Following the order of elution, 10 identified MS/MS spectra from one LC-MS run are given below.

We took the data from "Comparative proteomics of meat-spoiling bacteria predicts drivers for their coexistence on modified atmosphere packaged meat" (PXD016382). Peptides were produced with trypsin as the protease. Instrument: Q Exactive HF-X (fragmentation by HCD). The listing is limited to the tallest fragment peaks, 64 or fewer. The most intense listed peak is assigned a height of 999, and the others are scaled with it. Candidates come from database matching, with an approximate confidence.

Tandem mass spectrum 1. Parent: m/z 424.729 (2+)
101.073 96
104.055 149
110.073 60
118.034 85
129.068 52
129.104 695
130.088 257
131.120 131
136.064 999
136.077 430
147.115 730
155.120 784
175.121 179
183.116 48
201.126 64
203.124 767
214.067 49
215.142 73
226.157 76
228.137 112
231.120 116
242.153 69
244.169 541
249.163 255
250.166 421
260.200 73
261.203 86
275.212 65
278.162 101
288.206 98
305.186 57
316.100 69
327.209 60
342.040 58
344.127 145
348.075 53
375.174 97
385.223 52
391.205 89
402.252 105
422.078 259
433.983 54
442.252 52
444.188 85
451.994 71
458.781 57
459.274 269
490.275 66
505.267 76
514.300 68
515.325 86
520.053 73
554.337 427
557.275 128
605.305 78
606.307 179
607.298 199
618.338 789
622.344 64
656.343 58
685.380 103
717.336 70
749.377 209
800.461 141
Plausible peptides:
1. VMGAVM(+15.99)PK (secure, 99%)
Mods: oxidation on M6
Organism: Carnobacterium divergens
Marked peaks:
* 147.115 = y1
* 244.169 = y2
* 391.205 = y3
* 490.275 = y4
* 618.338 = y6
* 749.377 = y7
* 231.120 = b2
* 129.104 = y1-H2O
* 130.088 = y1-NH3
* 226.157 = y2-H2O
* 327.209 = y3-CH4SO
* 554.337 = y6-CH4SO
* 685.380 = y7-CH4SO
* 203.124 = a2
* 228.137 = int GAV
* 375.174 = int GAVM(+15.99)
* 104.055 = imm(M)

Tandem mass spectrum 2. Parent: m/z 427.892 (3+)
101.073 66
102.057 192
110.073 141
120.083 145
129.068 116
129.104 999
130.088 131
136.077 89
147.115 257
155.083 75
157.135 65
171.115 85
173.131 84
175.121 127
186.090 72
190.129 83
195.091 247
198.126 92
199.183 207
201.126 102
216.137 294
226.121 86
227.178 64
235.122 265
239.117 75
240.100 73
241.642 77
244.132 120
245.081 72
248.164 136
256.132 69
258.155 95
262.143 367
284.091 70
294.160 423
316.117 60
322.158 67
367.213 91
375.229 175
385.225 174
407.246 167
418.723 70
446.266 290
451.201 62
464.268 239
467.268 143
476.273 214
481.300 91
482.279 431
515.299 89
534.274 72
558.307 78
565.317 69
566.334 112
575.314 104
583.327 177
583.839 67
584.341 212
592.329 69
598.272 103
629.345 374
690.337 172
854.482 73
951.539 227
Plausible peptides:
1. GHVIGQDEAIDK (secure, 99%)
Mods: none
Organism: Carnobacterium divergens
Marked peaks:
* 147.115 = y1
* 262.143 = y2
* 375.229 = y3
* 446.266 = y4
* 575.314 = y5
* 690.337 = y6
* 195.091 = b2
* 294.160 = b3
* 407.246 = b4
* 464.268 = b5
* 592.329 = b6
* 129.104 = y1-H2O
* 130.088 = y1-NH3
* 244.132 = y2-H2O
* 316.117 = int DEA
* 101.073 = imm(Q)
* 102.057 = imm(E)
* 110.073 = imm(H)

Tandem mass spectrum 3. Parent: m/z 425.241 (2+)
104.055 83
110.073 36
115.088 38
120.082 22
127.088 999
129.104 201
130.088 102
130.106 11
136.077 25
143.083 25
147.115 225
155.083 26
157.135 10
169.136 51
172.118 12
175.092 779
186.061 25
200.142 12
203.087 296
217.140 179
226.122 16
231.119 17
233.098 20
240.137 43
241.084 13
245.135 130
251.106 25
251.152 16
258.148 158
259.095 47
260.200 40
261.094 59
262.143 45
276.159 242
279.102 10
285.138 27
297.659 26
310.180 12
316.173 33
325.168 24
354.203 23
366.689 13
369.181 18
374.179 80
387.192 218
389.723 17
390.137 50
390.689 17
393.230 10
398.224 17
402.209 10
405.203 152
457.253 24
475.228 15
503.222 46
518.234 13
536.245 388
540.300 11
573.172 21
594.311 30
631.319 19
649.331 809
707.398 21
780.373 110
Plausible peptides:
1. AALHFYK (probable, 90%)
Mods: none
Organism: Carnobacterium divergens
Marked peaks:
* 147.115 = y1
* 310.180 = y2
* 457.253 = y3
* 594.311 = y4
* 297.659 = y4^2
* 707.398 = y5
* 354.203 = y5^2
* 389.723 = y6^2
* 143.083 = b2
* 393.230 = b4
* 540.300 = b5
* 129.104 = y1-H2O
* 130.088 = y1-NH3
* 115.088 = a2
* 110.073 = imm(H)
* 120.082 = imm(F)
* 136.077 = imm(Y)
* 130.106 = y1-H2O 13C
Probable co-eluting peptide: AMLMEEK/2 at m/z 426.21, with b2 203.087, y2 276.159, b3 316.173, y3 405.203, y4 536.245, y5 649.331, y6 780.373

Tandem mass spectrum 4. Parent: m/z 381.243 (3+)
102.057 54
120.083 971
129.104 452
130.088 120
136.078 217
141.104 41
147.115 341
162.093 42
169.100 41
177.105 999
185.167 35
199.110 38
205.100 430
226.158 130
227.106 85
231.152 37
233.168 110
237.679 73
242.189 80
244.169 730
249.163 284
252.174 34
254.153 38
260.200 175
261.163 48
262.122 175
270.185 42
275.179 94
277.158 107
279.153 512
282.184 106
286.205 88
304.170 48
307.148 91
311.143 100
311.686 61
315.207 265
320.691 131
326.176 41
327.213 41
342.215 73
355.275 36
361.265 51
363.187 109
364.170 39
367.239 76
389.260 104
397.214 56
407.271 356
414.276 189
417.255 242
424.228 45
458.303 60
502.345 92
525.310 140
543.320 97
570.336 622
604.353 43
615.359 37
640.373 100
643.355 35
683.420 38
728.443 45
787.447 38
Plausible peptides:
1. IKLFPEVAPK (secure, 99%)
Mods: none
Organism: Carnobacterium divergens
Marked peaks:
* 147.115 = y1
* 244.169 = y2
* 315.207 = y3
* 414.276 = y4
* 543.320 = y5
* 640.373 = y6
* 320.691 = y6^2
* 787.447 = y7
* 242.189 = b2
* 355.275 = b3
* 502.345 = b4
* 728.443 = b6
* 129.104 = y1-H2O
* 130.088 = y1-NH3
* 226.158 = y2-H2O
* 525.310 = y5-H2O
* 311.686 = y6-H2O^2
* 326.176 = int PEV
* 389.260 = int KLF
* 397.214 = int PEVA
* 102.057 = imm(E)
* 120.083 = imm(F)

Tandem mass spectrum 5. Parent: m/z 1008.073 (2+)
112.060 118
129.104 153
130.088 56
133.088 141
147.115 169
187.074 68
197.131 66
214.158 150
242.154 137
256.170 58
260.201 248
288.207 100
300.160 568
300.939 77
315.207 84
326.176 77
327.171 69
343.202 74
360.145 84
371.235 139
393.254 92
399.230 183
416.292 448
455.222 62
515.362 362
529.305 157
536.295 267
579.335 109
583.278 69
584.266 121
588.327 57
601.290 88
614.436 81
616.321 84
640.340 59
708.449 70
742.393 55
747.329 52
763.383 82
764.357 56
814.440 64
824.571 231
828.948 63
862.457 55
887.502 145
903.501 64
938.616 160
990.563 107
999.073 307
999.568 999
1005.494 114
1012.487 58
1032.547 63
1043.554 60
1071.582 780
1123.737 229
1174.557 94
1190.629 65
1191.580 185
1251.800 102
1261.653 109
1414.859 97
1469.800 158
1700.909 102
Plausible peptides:
1. QLTEEYQGKNPLVVGVLK (secure, 99%)
Mods: none
Organism: Carnobacterium divergens
Marked peaks:
* 147.115 = y1
* 260.201 = y2
* 416.292 = y4
* 515.362 = y5
* 614.436 = y6
* 824.571 = y8
* 938.616 = y9
* 1123.737 = y11
* 1251.800 = y12
* 1414.859 = y13
* 887.502 = y16^2
* 242.154 = b2
* 343.202 = b3
* 601.290 = b5
* 764.357 = b6
* 1191.580 = b10
* 828.948 = b15^2
* 129.104 = y1-H2O
* 130.088 = y1-NH3
* 326.176 = b3-NH3
* 455.222 = b4-NH3
* 583.278 = b5-H2O
* 584.266 = b5-NH3
* 747.329 = b6-NH3
* 1174.557 = b10-NH3
* 214.158 = a2
* 315.207 = a3
* 999.073 = p-H2O^2
* 999.568 = p-NH3^2
* 256.170 = int VVG
* 360.145 = int TEE

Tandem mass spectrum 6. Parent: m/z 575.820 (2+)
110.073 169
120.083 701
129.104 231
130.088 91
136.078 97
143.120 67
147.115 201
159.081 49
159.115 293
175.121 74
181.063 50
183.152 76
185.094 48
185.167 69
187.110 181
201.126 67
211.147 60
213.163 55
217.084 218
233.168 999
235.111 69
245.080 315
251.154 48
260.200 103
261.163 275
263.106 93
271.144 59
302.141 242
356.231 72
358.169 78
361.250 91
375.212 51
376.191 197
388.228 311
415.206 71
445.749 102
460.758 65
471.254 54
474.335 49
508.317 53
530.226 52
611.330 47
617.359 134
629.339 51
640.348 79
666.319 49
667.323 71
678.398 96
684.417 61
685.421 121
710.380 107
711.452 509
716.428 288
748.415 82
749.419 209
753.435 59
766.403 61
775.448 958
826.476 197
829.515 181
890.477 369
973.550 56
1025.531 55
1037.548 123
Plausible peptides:
1. IFDPGM(+15.99)ITLK (secure, 99%)
Mods: oxidation on M6
Marked peaks:
* 147.115 = y1
* 260.200 = y2
* 361.250 = y3
* 474.335 = y4
* 678.398 = y6
* 775.448 = y7
* 388.228 = y7^2
* 890.477 = y8
* 1037.548 = y9
* 261.163 = b2
* 376.191 = b3
* 129.104 = y1-H2O
* 130.088 = y1-NH3
* 711.452 = y7-CH4SO
* 356.231 = y7-CH4SO^2
* 826.476 = y8-CH4SO
* 973.550 = y9-CH4SO
* 233.168 = a2
* 235.111 = int FD-CO
* 263.106 = int FD
* 415.206 = int PGM(+15.99)I
* 629.339 = int PGM(+15.99)ITL
* 120.083 = imm(F)

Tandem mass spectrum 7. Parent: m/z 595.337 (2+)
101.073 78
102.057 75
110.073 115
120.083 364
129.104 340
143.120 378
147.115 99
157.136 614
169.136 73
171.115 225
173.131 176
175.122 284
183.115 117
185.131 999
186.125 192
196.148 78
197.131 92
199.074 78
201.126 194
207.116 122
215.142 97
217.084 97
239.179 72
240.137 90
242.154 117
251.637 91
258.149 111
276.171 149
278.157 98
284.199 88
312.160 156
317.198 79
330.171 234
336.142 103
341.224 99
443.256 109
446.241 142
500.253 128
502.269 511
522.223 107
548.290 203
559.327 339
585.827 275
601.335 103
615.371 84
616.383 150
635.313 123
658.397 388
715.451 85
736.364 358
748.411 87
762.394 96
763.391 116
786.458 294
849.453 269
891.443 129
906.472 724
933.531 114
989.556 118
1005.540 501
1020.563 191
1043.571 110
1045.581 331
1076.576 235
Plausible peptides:
1. IAVGLTLDEMK (secure, 99%)
Mods: none
Marked peaks:
* 147.115 = y1
* 278.157 = y2
* 522.223 = y4
* 635.313 = y5
* 736.364 = y6
* 849.453 = y7
* 906.472 = y8
* 1005.540 = y9
* 1076.576 = y10
* 185.131 = b2
* 284.199 = b3
* 341.224 = b4
* 1043.571 = b10
* 129.104 = y1-H2O
* 157.136 = a2
* 312.160 = int TLD-H2O
* 330.171 = int TLD
* 443.256 = int LTLD
* 102.057 = imm(E)
Probable co-eluting peptide: GLSFQVIEAAR/2 at m/z 595.84, with b2 171.115, y1 175.122, b3 258.149, y3 317.198, y4 446.241, y5 559.327, y6 658.397, y7 786.458, y8 933.531, y9 1020.563

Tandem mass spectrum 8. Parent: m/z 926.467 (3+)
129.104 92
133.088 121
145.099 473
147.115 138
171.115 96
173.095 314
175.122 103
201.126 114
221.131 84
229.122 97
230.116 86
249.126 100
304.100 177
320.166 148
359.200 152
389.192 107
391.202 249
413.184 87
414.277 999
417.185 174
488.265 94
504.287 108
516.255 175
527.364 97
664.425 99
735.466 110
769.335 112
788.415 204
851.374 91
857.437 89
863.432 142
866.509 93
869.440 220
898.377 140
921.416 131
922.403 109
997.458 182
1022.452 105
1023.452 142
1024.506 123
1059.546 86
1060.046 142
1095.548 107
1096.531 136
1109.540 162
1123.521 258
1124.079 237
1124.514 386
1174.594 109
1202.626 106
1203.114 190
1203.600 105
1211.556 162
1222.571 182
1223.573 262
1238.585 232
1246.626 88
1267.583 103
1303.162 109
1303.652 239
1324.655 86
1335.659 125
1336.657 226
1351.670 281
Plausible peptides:
1. TAGGSGTGAAAQHSQSLENWMAHIPGLK (probable, 90%)
Mods: none
Marked peaks:
* 147.115 = y1
* 414.277 = y4
* 527.364 = y5
* 664.425 = y6
* 735.466 = y7
* 866.509 = y8
* 1059.546 = y19^2
* 1303.162 = y26^2
* 173.095 = b2
* 230.116 = b3
* 129.104 = y1-H2O
* 413.184 = b6-H2O
* 1222.571 = b25-NH3^2
* 145.099 = a2
* 1060.046 = y19^2 13C
* 1303.652 = y26^2 13C
Probable co-eluting peptide: GMDIVIVTTANTDEESR/2 at m/z 925.96, with y1 175.122, b3 304.100, y3 391.202, b4 417.185, b5 516.255, y9 1022.452, y12 1335.659

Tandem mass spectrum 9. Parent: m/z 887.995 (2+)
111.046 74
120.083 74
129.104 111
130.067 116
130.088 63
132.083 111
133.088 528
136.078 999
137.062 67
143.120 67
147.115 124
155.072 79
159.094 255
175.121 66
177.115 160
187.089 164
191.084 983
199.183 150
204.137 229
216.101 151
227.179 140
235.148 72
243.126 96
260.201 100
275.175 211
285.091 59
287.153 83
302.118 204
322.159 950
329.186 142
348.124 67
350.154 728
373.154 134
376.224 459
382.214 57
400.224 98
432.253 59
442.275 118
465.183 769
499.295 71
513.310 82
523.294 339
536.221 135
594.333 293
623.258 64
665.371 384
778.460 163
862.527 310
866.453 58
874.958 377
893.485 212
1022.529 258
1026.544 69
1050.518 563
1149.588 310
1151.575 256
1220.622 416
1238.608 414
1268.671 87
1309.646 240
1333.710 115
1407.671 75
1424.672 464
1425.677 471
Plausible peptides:
1. LISQLAVYPC(+57.02)EVNIR (probable, 90%)
Mods: carbamidomethylation on C10
Marked peaks:
* 175.121 = y1
* 1050.518 = y8
* 1149.588 = y9
* 1220.622 = y10
* 1333.710 = y11
* 227.179 = b2
* 442.275 = b4
* 199.183 = a2
* 136.078 = imm(Y)

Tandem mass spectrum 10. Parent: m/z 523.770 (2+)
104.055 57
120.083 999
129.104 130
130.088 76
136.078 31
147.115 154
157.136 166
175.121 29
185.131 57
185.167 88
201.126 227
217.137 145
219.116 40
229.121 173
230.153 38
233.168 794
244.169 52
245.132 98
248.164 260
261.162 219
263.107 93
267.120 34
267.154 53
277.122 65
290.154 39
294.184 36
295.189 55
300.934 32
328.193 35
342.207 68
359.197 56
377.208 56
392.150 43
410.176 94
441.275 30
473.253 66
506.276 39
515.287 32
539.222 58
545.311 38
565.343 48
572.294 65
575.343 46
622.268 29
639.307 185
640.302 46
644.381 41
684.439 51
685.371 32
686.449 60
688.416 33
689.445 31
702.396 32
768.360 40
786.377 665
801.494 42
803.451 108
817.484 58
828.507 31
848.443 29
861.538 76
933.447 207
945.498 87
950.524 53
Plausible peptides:
1. LFFDFETK (secure, 99%)
Mods: none
Organism: Carnobacterium divergens
Marked peaks:
* 147.115 = y1
* 248.164 = y2
* 377.208 = y3
* 639.307 = y5
* 786.377 = y6
* 933.447 = y7
* 261.162 = b2
* 129.104 = y1-H2O
* 130.088 = y1-NH3
* 230.153 = y2-H2O
* 359.197 = y3-H2O
* 768.360 = y6-H2O
* 233.168 = a2
* 263.107 = int FD
* 277.122 = int FE
* 392.150 = int DFE
* 410.176 = int FFD
* 539.222 = int FDFE
* 120.083 = imm(F)